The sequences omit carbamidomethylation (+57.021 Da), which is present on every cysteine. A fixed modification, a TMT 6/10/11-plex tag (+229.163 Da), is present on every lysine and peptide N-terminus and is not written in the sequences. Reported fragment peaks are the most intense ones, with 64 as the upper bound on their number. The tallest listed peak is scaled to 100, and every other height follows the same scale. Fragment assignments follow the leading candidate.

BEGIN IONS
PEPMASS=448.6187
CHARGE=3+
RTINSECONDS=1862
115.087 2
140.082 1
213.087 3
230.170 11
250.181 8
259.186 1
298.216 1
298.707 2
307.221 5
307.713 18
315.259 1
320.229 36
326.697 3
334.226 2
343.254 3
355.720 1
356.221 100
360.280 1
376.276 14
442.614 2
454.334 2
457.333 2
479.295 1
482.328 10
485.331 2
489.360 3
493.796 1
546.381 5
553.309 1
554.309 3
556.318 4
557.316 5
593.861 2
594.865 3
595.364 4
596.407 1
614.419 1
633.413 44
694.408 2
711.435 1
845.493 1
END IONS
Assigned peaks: 213.087 (int(PN[Deamidated])) | 230.170 (whole tag) | 250.181 (b2++) | 298.707 (b3++) | 315.259 (a1) | 343.254 (b1) | 356.221 (b4++) | 376.276 (y1) | 442.614 (prec-H2O+++) | 482.328 (b2-NH3) | 489.360 (y2) | 546.381 (y3) | 596.407 (b3) | 633.413 (y4) | 694.408 (b4-NH3) | 711.435 (b4) | 845.493 (y6)
Candidate: LRPN[Deamidated]SGIK (99%)
Mods: deamidation on N4
Monoisotopic mass: 1342.8338 Da
Mass error: +0.3 ppm
Cleavages seen: 7 of 7
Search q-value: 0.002
Source protein: Cd209b protein (Clec4m, Q5BK08)
Protein positions: 40-47
Organism: Rattus norvegicus
Order taken from the database: none

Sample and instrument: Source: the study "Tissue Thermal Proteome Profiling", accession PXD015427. The sample was sourced from Rattus norvegicus. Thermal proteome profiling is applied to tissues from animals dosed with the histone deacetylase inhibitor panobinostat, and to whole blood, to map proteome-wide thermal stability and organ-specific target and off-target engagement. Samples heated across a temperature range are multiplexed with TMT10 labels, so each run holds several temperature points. Digestion enzyme: trypsin. Acquisition details: instrument Q Exactive, fragmentation HCD.